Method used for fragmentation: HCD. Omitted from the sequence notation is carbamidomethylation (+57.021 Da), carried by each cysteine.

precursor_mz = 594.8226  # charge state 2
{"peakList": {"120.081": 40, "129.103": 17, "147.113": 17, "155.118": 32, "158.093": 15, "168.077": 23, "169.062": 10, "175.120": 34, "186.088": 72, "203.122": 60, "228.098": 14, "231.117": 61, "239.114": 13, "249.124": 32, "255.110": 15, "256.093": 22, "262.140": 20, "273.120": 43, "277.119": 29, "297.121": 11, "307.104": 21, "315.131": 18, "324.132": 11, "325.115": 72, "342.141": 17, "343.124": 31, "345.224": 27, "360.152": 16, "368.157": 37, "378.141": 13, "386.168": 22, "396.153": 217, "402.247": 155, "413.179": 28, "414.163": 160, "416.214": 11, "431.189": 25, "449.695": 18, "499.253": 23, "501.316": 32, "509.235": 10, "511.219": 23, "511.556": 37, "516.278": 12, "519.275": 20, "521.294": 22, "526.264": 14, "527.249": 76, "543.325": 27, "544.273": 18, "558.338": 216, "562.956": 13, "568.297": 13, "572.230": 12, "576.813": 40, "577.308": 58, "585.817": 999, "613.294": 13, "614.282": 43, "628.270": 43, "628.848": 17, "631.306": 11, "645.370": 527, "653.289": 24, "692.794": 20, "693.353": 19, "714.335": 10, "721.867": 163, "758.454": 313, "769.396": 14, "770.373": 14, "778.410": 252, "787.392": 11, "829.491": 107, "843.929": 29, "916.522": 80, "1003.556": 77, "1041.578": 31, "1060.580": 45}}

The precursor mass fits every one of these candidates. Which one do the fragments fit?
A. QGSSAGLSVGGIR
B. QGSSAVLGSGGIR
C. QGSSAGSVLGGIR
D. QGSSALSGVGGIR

D fits best.

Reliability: 0.99
Labelled peaks:
585.817 p-H2O++
645.370 y7
758.454 y8
558.338 y6
414.163 b5-NH3
402.247 y4
829.491 y9
916.522 y10
1003.556 y11
527.249 b6-NH3
186.088 b2
1060.580 y12
614.282 b7-NH3
273.120 b3
175.120 y1
501.316 y5
343.124 b4-NH3
413.179 b5-H2O
345.224 y3
431.189 b5
168.077 b2-H2O
256.093 b3-NH3
544.273 b6
342.141 b4-H2O
360.152 b4
255.110 b3-H2O
158.093 a2
526.264 b6-H2O
770.373 b9-NH3
613.294 b7-H2O
516.278 a6
631.306 b7
787.392 b9
169.062 b2-NH3